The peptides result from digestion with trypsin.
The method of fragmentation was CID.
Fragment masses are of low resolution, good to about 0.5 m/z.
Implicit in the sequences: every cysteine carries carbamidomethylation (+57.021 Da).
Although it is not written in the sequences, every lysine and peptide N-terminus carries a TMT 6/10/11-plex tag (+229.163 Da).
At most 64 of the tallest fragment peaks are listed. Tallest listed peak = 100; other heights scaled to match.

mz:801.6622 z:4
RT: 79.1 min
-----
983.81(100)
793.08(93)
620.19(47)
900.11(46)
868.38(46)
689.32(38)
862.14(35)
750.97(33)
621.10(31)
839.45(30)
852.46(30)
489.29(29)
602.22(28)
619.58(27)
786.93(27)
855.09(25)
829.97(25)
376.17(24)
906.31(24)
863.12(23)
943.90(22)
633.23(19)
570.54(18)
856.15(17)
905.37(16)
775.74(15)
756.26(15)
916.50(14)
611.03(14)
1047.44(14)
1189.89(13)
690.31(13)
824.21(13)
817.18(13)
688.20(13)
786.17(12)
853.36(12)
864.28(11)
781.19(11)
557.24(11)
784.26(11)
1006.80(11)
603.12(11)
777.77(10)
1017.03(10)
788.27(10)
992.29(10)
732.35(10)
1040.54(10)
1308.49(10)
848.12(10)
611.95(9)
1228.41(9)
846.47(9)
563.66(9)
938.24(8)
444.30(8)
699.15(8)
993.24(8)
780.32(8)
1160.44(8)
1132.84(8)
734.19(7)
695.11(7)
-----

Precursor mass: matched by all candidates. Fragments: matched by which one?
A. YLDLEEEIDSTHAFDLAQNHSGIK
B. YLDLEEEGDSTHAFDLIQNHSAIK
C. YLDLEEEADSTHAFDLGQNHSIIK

Answer: C
Looking at matched b and y ions, we get 16 for A, 18 for B and 31 for C.

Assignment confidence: 0.99
Labelled peaks: {"y1": 376.17, "y2": 489.29, "y3": 602.22, "y9++": 620.19, "y4": 689.32, "y4 13C": 690.31, "y17+++": 695.11, "b4": 734.19, "y11++": 750.97, "y19+++": 781.19, "y12++": 786.17, "b12++": 817.18, "y20+++": 824.21, "b13++": 852.46, "y13++": 855.09, "y21+++ or b21-H2O+++": 862.14, "b21+++": 868.38, "y22+++": 900.11, "y14++": 905.37, "b15++": 983.81, "b6": 992.29, "b6 13C": 993.24, "y16++": 1006.80, "b18++": 1132.84, "b19++": 1189.89}